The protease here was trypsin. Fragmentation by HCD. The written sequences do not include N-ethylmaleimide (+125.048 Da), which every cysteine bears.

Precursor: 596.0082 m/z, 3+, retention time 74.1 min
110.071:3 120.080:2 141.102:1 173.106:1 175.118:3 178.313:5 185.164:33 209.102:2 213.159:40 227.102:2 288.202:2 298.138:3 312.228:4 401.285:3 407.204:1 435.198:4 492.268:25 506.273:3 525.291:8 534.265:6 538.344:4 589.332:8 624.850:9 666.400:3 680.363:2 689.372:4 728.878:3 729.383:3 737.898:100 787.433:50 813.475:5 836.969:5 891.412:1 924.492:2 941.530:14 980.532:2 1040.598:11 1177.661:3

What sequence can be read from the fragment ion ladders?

Given a precursor m/z of 596.0082 and a charge of 3+, the neutral mass equals 1785.003 Da.

Stepping through the y ions from the C-terminus, beginning from water plus a proton (19.018):
y1 175.118: +156.100 = R
y2 288.202: +113.084 = L/I
y3 401.285: +113.083 = L/I
y4 538.344: +137.059 = H
y5 666.400: +128.056 = Q
y6 813.475: +147.075 = F
y7 941.530: +128.055 = Q
y8 1040.598: +99.068 = V
y9 1177.661: +137.063 = H
The whole peptide (MH+) lies 608.35 above the last y ion, matching a gap, not read here

With a proton (1.007) as the starting point, the b ladder from the N-terminus reads:
b2 213.159: +212.152 = possibly L/I + V (order not shown)
b3 312.228: +99.069 = V

b 312.228 plus y 1177.661 differs from the neutral mass plus two protons by 297.13 = a gap, not read here

From these steps alone: [212.152]V[297.13]HVQFQHLLR. L = Leu or Ile.

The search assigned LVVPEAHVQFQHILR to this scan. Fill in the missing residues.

Gap 212.152 -> LV (212.152)
Gap 297.13 -> PEA (297.132)
Calculated mass 1785.005 Da; observed 1785.003 Da.

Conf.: almost certain
Peak annotations:
737.898: y12++
787.433: y13++
213.159: b2
185.164: a2
492.268: y12+++
941.530: y7
1040.598: y8
589.332: y9++
525.291: y13+++
534.265: internal PEAHV
813.475: y6
836.969: y14++
689.372: y11++
435.198: internal PEAH
312.228: b3
538.344: y4
666.400: y5
401.285: y3
298.138: internal PEA
175.118: y1
1177.661: y9
110.071: imm H
729.383: y12-NH3++
227.102: internal PE
680.363: y11-H2O++
120.080: imm F
209.102: internal AH
288.202: y2